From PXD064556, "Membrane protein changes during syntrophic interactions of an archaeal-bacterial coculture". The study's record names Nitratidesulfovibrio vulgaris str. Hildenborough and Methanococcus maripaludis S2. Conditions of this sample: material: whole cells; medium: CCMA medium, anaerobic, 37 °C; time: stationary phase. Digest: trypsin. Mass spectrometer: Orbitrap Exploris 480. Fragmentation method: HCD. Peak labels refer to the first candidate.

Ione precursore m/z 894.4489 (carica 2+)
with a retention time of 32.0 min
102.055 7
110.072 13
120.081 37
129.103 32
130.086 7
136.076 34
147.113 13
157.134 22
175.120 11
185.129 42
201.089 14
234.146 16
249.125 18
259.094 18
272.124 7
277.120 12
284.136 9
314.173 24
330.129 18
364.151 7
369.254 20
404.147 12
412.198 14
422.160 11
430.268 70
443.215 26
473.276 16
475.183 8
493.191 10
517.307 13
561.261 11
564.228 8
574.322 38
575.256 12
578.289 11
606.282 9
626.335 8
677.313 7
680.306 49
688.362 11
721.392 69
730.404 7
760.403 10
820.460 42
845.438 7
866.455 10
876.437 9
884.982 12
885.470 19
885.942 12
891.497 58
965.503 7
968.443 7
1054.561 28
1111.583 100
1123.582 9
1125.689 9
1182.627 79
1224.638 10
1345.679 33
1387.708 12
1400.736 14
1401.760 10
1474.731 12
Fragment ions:
| m/z | ion |
|---|---|
| 147.113 | y1 |
| 234.146 | y2 |
| 430.268 | y4 |
| 574.322 | y6 |
| 721.392 | y7 |
| 820.460 | y8 |
| 891.497 | y9 |
| 1054.561 | y10 |
| 1111.583 | y11 |
| 1182.627 | y12 |
| 1345.679 | y13 |
| 1474.731 | y14 |
| 185.129 | b2 |
| 314.173 | b3 |
| 443.215 | b4 |
| 606.282 | b5 |
| 677.313 | b6 |
| 968.443 | b9 |
| 129.103 | y1-H2O |
| 130.086 | y1-NH3 |
| 157.134 | a2 |
| 885.942 | prec-NH3 2+ |
| 201.089 | internal-AE |
| 259.094 | internal-EE |
| 330.129 | internal-AEE |
| 364.151 | internal-EYA |
| 404.147 | internal-EEY-H2O |
| 422.160 | internal-EEY |
| 493.191 | internal-AEEY |
| 102.055 | imm. E |
| 120.081 | imm. F |
| 136.076 | imm. Y |
Top candidate: LAEEYAGYAVFGSPVSK
Match confidence: 0.99
Calculated monoisotopic mass: 1786.8778 Da; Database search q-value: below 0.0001; Protein's organism: Nitratidesulfovibrio vulgaris; Residues the ladder does not order: L1-A2, G12-S13, P14-V15